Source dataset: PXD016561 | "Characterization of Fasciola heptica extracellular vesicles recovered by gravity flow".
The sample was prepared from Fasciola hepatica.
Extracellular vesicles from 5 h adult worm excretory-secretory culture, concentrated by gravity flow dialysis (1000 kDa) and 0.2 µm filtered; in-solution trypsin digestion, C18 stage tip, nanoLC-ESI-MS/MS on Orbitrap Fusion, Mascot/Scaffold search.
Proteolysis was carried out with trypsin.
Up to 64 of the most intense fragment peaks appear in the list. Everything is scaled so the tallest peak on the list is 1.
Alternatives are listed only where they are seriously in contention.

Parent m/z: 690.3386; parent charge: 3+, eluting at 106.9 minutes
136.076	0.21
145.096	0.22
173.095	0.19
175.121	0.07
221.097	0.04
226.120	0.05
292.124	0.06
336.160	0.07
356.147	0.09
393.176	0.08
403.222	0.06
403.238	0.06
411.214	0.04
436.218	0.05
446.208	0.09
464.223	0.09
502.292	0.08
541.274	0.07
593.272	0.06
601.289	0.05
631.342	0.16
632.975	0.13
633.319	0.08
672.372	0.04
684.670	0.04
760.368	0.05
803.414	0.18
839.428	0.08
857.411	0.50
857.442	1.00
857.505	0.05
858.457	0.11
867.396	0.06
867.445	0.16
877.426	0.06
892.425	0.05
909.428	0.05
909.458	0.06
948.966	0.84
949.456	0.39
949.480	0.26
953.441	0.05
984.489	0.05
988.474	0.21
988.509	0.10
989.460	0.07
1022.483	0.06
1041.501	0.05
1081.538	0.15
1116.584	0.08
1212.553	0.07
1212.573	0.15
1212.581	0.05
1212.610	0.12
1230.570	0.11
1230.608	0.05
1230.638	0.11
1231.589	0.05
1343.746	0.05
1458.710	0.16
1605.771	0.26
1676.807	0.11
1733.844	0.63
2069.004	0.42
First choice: TAYGAFDLNKMPEEVIDR
Assignment confidence: 99%
Elemental formula: C91H141N23O30S
Monoisotopic mass: 2067.9935 Da
Backbone bonds with an ion: 14 of 17
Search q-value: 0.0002
Protein match: BRO1 domain and CAAX motif containing (D915_006907, A0A4E0R3D7)
Residues: 371-388
Organism: Fasciola hepatica
Assigned peaks:
136.076	0.21 = imm. Y
145.096	0.22 = a2
173.095	0.19 = b2
175.121	0.07 = y1
221.097	0.04 = ?
226.120	0.05 = ?
292.124	0.06 = ?
336.160	0.07 = b3
356.147	0.09 = internal-PEE
393.176	0.08 = b4
403.222	0.06 = ?
403.238	0.06 = y3
411.214	0.04 = ?
436.218	0.05 = ?
446.208	0.09 = b5-H2O
464.223	0.09 = b5
502.292	0.08 = y4
541.274	0.07 = b10²⁺
593.272	0.06 = b6-H2O
601.289	0.05 = ?
631.342	0.16 = y5
632.975	0.13 = ?
633.319	0.08 = ?
672.372	0.04 = ?
684.670	0.04 = p-NH3³⁺
760.368	0.05 = ?
803.414	0.18 = y13²⁺
839.428	0.08 = y7-H2O
857.411	0.50 = ?
857.442	1.00 = y7
857.505	0.05 = ?
858.457	0.11 = ?
867.396	0.06 = ?
867.445	0.16 = y15²⁺
877.426	0.06 = ?
892.425	0.05 = ?
909.428	0.05 = ?
909.458	0.06 = ?
948.966	0.84 = y16²⁺
949.456	0.39 = ?
949.480	0.26 = ?
953.441	0.05 = b9
984.489	0.05 = y17²⁺
988.474	0.21 = y8
988.509	0.10 = ?
989.460	0.07 = ?
1022.483	0.06 = ?
1041.501	0.05 = ?
1081.538	0.15 = b10
1116.584	0.08 = y9
1212.553	0.07 = ?
1212.573	0.15 = b11
1212.581	0.05 = ?
1212.610	0.12 = y10-H2O
1230.570	0.11 = ?
1230.608	0.05 = y10
1230.638	0.11 = ?
1231.589	0.05 = ?
1343.746	0.05 = ?
1458.710	0.16 = y12
1605.771	0.26 = y13
1676.807	0.11 = y14
1733.844	0.63 = y15
2069.004	0.42 = p